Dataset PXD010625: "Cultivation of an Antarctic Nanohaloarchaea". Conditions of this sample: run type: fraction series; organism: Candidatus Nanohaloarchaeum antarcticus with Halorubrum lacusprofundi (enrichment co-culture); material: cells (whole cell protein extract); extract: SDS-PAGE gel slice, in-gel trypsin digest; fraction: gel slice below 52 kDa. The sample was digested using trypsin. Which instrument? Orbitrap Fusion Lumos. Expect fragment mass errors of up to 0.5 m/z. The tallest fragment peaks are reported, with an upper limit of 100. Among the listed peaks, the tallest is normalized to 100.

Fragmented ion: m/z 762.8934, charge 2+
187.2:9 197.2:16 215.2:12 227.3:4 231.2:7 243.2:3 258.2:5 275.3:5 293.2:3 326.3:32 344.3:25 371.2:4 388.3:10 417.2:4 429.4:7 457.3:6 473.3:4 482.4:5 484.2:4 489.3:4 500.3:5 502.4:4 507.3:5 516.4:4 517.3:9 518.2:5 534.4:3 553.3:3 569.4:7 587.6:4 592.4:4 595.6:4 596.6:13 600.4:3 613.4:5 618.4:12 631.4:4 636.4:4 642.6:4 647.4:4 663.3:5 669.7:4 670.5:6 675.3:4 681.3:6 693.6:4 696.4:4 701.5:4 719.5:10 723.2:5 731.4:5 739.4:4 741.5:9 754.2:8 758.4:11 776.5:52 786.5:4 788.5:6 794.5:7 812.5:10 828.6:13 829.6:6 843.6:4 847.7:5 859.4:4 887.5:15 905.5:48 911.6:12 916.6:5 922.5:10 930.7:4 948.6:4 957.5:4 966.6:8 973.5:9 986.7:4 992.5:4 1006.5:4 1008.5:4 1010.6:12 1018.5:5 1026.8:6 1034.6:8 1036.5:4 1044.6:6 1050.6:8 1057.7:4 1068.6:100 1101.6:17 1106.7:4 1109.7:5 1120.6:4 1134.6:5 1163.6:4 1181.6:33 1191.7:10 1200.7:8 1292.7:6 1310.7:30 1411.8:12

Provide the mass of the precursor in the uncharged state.
1523.772 Da; that is (m/z − 1.00728) times 2.

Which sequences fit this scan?
ITEIYEGTTEIQK
Est. probability: 0.99

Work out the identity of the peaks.
- 275.3: y(2) +QK
- 388.3: y(3) +I
- 517.3: y(4) +E
- 618.4: y(5) +T
- 719.5: y(6) +T
- 776.5: y(7) +G
- 905.5: y(8) +E
- 1068.6: y(9) +Y
- 1181.6: y(10) +I
- 1310.7: y(11) +E
- 1411.8: y(12) +T
- 215.2: b(2) +IT
- 344.3: b(3) +E
- 457.3: b(4) +I
- 1008.5: b(9)
- 258.2: y(2)-NH3
- 500.3: y(4)-NH3
- 600.4: y(5)-H2O
- 701.5: y(6)-H2O
- 758.4: y(7)-H2O
- 887.5: y(8)-H2O
- 1050.6: y(9)-H2O
- 1163.6: y(10)-H2O
- 1292.7: y(11)-H2O
- 197.2: b(2)-H2O
- 326.3: b(3)-H2O
- 731.4: b(6)-H2O
- 788.5: b(7)-H2O
- 187.2: a(2)
- 429.4: a(4)
- 592.4: a(5)

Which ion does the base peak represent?
The peak at m/z 1068.6 comes from y(9), that is, the last 9 residues (YEGTTEIQK), charge 1+.

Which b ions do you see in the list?
b2, b3, b4 and b9.

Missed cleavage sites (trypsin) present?
Count: 0.

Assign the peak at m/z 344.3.
You are looking at b(3) at m/z 344.3, which corresponds to the first 3 residues (ITE), charge 1+.